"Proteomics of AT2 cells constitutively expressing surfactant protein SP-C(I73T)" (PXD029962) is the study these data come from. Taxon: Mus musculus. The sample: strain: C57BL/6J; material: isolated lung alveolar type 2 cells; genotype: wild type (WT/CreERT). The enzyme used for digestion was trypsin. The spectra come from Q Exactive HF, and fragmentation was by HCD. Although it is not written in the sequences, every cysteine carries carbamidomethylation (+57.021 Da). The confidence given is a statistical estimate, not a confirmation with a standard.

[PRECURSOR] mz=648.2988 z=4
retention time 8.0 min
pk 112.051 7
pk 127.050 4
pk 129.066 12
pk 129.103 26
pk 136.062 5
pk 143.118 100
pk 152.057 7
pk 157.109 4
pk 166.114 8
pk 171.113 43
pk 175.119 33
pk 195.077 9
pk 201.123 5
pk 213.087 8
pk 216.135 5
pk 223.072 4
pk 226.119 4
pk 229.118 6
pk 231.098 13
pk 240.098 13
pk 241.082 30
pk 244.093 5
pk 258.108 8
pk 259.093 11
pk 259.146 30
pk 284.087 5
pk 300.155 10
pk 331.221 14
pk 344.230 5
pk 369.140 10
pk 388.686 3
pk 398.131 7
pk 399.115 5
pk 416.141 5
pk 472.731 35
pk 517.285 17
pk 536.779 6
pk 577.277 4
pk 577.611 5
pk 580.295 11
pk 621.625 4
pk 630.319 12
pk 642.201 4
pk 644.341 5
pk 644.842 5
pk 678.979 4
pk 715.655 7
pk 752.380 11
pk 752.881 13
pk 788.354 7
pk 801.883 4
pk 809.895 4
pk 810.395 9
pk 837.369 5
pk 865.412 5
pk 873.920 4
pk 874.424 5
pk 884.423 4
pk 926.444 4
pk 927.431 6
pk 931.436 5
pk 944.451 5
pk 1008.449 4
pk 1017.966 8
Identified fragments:
ion	m/z
AG internal	129.066
a2	143.118
y1-H2O	157.109
y2(2+)	166.114
b2	171.113
y1	175.119
VE-CO internal	201.123
KS internal	216.135
PAG internal	226.119
VE internal	229.118
EE-CO internal	231.098
EQ-H2O internal	240.098
EE-H2O internal	241.082
DQ internal	244.093
EQ internal	258.108
EE internal	259.093
y4(2+)	259.146
b3	300.155
y2	331.221
KSK internal	344.230
y7(2+)	388.686
QGDD internal	416.141
y9(2+)	472.731
y4	517.285
y10(2+)	536.779
y11(2+)	580.295
y12(2+)	644.341
y12(2+) 13C	644.842
y14(2+)	752.380
y14(2+) 13C	752.881
y15(2+)	809.895
y16-NH3(2+)	865.412
y16(2+)	873.920
y16(2+) 13C	874.424
y9-H2O	926.444
y9-NH3	927.431
y17(2+)	931.436
y9	944.451
y19-H2O(2+)	1008.449
Interpretation: AVEEQGDDQDSEKSKPAGSDGERR, probability 0.99
Theoretical neutral mass: 2589.1539 Da; Matched intensity: 75%; Protein: Heterogeneous nuclear ribonucleoprotein U-like protein 2 (Hnrnpul2, Q00PI9); Protein positions: 173-196; Order taken from the database: A1-V2, E4-D7, S11-E12, P16-A17, G18-D20, G21-E22